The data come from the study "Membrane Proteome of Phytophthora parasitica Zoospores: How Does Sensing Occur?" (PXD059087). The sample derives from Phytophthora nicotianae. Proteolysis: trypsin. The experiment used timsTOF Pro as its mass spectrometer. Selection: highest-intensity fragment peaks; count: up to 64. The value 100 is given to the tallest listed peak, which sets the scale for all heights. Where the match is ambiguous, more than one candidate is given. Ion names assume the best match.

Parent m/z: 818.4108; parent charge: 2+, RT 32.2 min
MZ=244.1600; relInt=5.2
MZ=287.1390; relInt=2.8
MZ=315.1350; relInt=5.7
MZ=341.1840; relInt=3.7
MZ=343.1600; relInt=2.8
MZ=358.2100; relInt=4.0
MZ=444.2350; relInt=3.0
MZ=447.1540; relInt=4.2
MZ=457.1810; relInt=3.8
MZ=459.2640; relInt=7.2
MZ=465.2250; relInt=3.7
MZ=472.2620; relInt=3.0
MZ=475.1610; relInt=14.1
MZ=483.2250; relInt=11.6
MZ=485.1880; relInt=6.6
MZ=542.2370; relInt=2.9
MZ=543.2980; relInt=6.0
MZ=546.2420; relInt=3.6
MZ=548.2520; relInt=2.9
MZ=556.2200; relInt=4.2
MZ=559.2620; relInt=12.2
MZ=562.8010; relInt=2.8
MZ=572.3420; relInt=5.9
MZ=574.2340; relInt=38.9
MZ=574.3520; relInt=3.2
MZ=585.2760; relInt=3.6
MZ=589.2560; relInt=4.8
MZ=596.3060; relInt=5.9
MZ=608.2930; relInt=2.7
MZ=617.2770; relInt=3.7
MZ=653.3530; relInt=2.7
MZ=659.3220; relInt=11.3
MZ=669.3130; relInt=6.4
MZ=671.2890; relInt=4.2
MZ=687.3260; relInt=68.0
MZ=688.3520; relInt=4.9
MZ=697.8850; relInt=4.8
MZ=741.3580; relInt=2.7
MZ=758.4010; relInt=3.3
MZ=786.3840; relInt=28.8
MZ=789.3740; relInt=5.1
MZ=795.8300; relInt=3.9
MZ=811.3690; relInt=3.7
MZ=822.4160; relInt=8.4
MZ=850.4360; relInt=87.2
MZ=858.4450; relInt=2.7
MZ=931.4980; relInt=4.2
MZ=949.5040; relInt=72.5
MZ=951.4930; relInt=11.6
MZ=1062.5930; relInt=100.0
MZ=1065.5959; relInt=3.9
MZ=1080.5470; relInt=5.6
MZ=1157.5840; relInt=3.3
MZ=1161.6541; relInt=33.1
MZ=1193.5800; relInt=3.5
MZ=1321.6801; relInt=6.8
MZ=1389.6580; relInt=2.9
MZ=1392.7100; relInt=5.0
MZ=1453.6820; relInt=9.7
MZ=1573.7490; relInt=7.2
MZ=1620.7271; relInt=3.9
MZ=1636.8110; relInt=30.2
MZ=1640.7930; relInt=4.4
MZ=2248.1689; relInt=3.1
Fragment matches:
  358.2100 y3 +NPK
  459.2640 y4 +T
  572.3420 y5 +I
  850.4360 y7 +YD
  949.5040 y8 +V
  1062.5930 y9 +L
  1161.6541 y10 +V
  1321.6801 y11 +C[+57.0215]
  1392.7100 y12 +A
  315.1350 b4
  475.1610 b5 +C[+57.0215]
  574.2340 b6 +V
  687.3260 b7 +L
  786.3840 b8 +V
  341.1840 y3-17
  931.4980 y8-18
  688.3520 y12-17^2
  556.2200 b6-18
  669.3130 b7-18
  287.1390 a4
  659.3220 a7
  472.2620 int(C[+57.0215]VLV)
Plausible peptides:
1. GADAC[+57.0215]VLVYDITNPK 99%
Mods: carbamidomethylation on C5
Molecular formula: C71H114N18O24S
Calculated monoisotopic mass: 1634.7974 Da
Precursor mass error: +5.9 ppm
Intensity explained: 70%
Cleavages seen: 9 of 14
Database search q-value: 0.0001
Order not fixed by the main ion series: G1-D3, Y9-D10, N13-K15